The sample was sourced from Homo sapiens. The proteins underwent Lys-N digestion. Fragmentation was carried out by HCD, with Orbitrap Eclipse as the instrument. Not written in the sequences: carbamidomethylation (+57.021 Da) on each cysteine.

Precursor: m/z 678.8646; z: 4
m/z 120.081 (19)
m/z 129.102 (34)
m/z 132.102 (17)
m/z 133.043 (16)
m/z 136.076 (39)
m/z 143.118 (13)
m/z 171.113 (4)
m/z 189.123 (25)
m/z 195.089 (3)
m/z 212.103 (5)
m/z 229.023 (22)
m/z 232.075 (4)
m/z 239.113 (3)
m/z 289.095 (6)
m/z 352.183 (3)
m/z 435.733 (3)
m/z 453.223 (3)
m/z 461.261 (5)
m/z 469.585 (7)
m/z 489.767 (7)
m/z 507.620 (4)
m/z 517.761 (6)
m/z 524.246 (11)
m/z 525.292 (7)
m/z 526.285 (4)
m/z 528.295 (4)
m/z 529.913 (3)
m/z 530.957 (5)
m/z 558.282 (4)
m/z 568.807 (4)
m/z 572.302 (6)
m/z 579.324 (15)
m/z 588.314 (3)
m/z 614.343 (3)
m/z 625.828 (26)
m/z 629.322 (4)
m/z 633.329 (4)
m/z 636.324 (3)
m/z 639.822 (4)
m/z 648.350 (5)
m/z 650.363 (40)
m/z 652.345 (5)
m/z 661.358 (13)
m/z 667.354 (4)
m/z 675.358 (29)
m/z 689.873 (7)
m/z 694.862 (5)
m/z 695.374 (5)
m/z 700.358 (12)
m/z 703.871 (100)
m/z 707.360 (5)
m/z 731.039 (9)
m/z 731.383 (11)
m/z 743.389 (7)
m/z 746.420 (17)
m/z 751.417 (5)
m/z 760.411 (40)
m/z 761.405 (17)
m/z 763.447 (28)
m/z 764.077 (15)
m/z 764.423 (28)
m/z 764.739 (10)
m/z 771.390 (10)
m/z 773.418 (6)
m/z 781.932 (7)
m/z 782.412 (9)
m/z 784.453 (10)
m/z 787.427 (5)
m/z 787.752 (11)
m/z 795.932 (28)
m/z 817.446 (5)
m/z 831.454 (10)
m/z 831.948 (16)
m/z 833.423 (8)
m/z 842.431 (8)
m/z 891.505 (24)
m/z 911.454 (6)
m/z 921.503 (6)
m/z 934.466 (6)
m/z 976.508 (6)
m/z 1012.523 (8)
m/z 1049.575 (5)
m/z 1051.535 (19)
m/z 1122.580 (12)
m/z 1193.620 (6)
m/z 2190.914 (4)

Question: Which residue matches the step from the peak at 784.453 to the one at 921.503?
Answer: A difference of 137.050 is observed; it matches histidine (H), residue mass 137.059.

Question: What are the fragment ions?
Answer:
- y1 +L, 132.102
- y2 +G, 189.123
- y3 +Y, 352.183
- y5 +RA, 579.324
- y6 +A, 650.363
- y7 +I, 763.447
- y8 +Q, 891.505
- y9 +C, 1051.535
- y10 +A, 1122.580
- b6, 572.302
- b8 +LV, 784.453
- b9 +H, 921.503
- b9 2+, 461.261
- b10 2+ +G, 489.767
- b11 +A, 1049.575
- b11 2+, 525.292
- b12 2+ +S, 568.807
- b13 +G, 1193.620
- b14 2+ +G, 625.828
- b15 2+ +V, 675.358
- b16 2+ +G, 703.871
- b16 3+, 469.585
- b17 2+ +L, 760.411
- b18 2+ +A, 795.932
- b18 3+, 530.957
- b19 2+ +A, 831.454
- b20 2+ +C, 911.454
- b24 3+, 764.077
- b25 3+ +A, 787.752
- y2-H2O, 171.113
- y6-NH3, 633.329
- y7-NH3, 746.420
- y9-NH3 2+, 517.761
- b3-H2O 2+, 120.081
- b13-H2O 2+, 588.314
- b16-H2O 2+, 694.862
- b17-H2O 2+, 751.417
- b18-NH3 2+, 787.427
- HG internal, 195.089
- AC internal, 232.075
- CQ internal, 289.095
- C(cam) immonium, 133.043
- Y immonium, 136.076
- b19 2+ isotope, 831.948

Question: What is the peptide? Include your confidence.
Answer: KAGESVLVHGASGGVGLAACQIARAYGL
Assignment confidence: 99%
Alternative assignments: none close

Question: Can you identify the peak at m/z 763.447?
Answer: The peak at m/z 763.447 is the ion y7, which here means the last 7 residues (IARAYGL), charge 1+.

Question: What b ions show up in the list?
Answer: b6, b8, b9, b10, b11, b12, b13, b14, b15, b16, b17, b18, b19, b20, b24 and b25.

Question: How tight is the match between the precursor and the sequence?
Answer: We calculate m/z 678.8617, so the error is +4.3 ppm.

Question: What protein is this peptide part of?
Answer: Quinone oxidoreductase (CRYZ, Q08257), residues 147 to 174.